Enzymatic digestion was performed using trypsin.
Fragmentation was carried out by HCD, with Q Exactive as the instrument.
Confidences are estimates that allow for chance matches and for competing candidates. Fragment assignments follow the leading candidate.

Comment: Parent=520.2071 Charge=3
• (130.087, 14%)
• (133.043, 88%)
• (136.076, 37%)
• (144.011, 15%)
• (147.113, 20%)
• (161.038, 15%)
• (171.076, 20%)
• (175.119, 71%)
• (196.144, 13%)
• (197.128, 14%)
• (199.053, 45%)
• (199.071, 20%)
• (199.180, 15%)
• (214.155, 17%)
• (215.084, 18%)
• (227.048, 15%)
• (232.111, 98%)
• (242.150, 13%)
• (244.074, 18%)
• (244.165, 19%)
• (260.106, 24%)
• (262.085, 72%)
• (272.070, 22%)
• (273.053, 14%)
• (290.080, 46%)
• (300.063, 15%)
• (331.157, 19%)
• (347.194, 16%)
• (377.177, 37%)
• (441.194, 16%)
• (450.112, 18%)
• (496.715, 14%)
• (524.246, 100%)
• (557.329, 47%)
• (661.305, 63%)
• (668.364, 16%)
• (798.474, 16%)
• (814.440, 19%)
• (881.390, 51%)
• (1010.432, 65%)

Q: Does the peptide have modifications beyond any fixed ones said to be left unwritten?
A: Yes, modified as follows: carbamidomethylation on C1 and carbamidomethylation on C3.

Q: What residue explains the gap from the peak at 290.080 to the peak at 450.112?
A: The distance between the peaks is 160.032, which fits the residue mass of cysteine (C) with carbamidomethylation, 160.031.

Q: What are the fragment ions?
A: 175.12 (y(1)); 377.18 (y(3)); 524.25 (y(4)); 661.31 (y(5)); 331.16 (y(5)++); 881.39 (y(7)); 441.19 (y(7)++); 1010.43 (y(8)); 290.08 (b(2)); 450.11 (b(3)); 496.72 (y(8)-H2O++); 272.07 (b(2)-H2O); 133.04 (a(1)); 262.09 (a(2)); 232.11 (internal-C(cam)V-CO); 260.11 (internal-C(cam)V); 136.08 (Imm-Y)

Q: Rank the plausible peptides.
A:
- C(cam)EC(cam)VEGYHFSDR - almost certain

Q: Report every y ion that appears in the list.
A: y1, y3, y4, y5, y7 and y8.

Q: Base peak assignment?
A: Peak at m/z 524.246, assigned y(4): the last 4 residues (FSDR), charge 1+.

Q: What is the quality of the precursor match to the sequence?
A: The mass error is +1.2 ppm, as the calculated m/z is 520.2065.

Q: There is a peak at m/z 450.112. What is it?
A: The peak at m/z 450.112 is b(3): the first 3 residues (CEC), charge 1+.